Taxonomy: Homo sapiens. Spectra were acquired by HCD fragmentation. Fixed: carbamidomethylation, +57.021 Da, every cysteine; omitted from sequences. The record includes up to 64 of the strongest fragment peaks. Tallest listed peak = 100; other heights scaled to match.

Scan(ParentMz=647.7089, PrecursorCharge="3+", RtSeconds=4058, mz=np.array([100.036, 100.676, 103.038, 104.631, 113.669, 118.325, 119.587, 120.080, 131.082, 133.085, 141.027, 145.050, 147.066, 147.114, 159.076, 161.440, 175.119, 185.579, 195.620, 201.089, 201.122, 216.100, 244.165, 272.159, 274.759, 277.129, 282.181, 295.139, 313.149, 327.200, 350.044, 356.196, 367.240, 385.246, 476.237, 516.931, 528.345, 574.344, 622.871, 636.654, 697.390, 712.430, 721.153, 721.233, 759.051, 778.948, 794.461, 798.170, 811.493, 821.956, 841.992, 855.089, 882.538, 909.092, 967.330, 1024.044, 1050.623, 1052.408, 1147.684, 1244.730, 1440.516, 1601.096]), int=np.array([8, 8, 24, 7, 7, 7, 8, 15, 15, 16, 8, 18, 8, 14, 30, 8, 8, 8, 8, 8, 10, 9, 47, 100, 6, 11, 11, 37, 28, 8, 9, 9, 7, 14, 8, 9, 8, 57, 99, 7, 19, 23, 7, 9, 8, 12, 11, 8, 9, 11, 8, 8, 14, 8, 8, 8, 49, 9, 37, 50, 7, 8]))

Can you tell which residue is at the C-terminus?
That is lysine (K).

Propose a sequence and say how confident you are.
SALLPSQPPPAAVNALGLPK
Assignment confidence: very strong, 99%

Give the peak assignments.
m/z 147.114: y1
m/z 244.165: y2
m/z 712.430: y7
m/z 811.493: y8
m/z 882.538: y9
m/z 1050.623: y11
m/z 1147.684: y12
m/z 574.344: y12++
m/z 1244.730: y13
m/z 622.871: y13++
m/z 778.948: y16++
m/z 159.076: b2
m/z 272.159: b3
m/z 385.246: b4
m/z 697.390: b7
m/z 794.461: y8-NH3
m/z 367.240: b4-H2O
m/z 131.082: a2
m/z 295.139: int(PSQ-H2O)
m/z 313.149: int(PSQ)

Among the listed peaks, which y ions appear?
y1, y2, y7, y8, y9, y11, y12, y13 and y16.